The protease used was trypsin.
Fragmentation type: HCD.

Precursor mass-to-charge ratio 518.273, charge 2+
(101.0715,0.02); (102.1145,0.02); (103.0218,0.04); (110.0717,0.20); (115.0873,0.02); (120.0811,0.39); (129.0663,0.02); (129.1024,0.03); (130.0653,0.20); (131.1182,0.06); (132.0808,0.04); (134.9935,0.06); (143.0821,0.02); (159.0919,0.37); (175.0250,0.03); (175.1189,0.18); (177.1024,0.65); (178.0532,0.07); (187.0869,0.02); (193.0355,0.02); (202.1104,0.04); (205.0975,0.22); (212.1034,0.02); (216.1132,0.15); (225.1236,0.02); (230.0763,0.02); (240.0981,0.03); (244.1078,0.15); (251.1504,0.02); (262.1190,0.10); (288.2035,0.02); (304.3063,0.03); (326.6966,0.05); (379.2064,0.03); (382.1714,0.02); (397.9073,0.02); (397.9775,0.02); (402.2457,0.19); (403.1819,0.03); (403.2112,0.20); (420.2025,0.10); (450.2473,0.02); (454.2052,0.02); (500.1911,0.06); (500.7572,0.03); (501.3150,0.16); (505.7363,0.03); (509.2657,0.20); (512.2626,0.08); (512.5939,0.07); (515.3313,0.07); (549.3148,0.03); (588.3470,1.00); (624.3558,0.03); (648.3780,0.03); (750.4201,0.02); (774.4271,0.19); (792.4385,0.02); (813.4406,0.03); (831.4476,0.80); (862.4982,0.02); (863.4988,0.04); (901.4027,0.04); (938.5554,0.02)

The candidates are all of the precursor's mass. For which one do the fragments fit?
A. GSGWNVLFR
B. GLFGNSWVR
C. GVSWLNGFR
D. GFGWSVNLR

The answer is D. Matched ions (b and y): 2 for A, 1 for B, 2 for C and 9 for D.

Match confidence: 99%
Explained peaks:
- y1, 175.12
- y2, 288.20
- y3, 402.25
- y4, 501.32
- y5, 588.35
- y6, 774.43
- y7, 831.45
- b2, 205.10
- b3, 262.12
- y6-NH3 2+, 379.21
- y7-H2O, 813.44
- b2-H2O, 187.09
- b3-H2O, 244.11
- a2, 177.10
- p-H2O 2+, 509.27
- Imm-F, 120.08
- Imm-W, 159.09